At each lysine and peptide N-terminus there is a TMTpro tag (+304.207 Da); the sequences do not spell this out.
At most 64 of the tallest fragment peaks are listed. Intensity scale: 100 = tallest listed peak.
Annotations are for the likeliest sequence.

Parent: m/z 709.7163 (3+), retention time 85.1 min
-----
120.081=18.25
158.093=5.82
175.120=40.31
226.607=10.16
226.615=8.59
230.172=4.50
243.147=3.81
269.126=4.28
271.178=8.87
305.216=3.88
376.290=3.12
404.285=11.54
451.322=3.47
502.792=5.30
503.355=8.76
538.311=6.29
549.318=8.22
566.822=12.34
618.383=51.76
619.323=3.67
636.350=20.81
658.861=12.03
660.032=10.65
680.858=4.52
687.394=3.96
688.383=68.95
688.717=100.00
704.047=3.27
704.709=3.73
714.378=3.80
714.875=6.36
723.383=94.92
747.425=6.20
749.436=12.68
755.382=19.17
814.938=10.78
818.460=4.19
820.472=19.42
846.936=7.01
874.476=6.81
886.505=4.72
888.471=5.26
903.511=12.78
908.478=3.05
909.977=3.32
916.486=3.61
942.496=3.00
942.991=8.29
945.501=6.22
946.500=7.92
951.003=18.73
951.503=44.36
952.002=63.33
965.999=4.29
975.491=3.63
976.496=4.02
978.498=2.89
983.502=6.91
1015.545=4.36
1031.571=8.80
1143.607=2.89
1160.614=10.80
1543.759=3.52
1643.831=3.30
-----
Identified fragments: 175.120: y1 +R; 549.318: y5; 636.350: y6 +S; 749.436: y7 +I; 820.472: y8 +A; 755.382: y13(2+); 404.285: b1 +V; 503.355: b2 +V; 618.383: b3 +D; 747.425: b4 +E; 846.936: b13(2+); 158.093: y1-17; 271.178: y2-17; 619.323: y6-17; 903.511: y9-64; 1031.571: y10-64; 1160.614: y11-64; 723.383: y13-64(2+); 886.505: b5-17; 1015.545: b6-17; 1143.607: b7-17; 376.290: a1; 688.383: precursor-64(3+); 120.081: F immonium; 305.216: intact tag; 688.717: precursor-64(3+) M+1
Best match: VVDEREQM(+15.99)AISGGFIR (0.99)
Chemical formula: C85[13C]7H152N24[15N]2O29S
Theoretical neutral mass: 2126.1115 Da
Precursor error: +7.3 ppm
Matched intensity: 63%
Bonds covered: 10 of 15
Source protein: Synaptosomal-associated protein 25 (Snap25, P60879)
Residues: 120-135
Protein's organism: Mus musculus
Residues the ladder does not order: R5-M8, F14-I15

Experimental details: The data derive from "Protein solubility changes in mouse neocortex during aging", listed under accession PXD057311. Sample organism: Mus musculus. The study examines how protein solubility changes in mouse neocortex during aging, profiling the insoluble proteome (insolubilome) as a readout of proteostasis. Neocortex tissue fractions from mice of different ages were labelled with 18-plex TMT, pooled and fractionated, so every run contains all conditions. Recorded for this sample: run type: fraction series; material: neocortex; fraction: basic pH fraction 64. Cleaved with trypsin. Acquisition details: instrument Orbitrap Exploris 480, fragmentation HCD.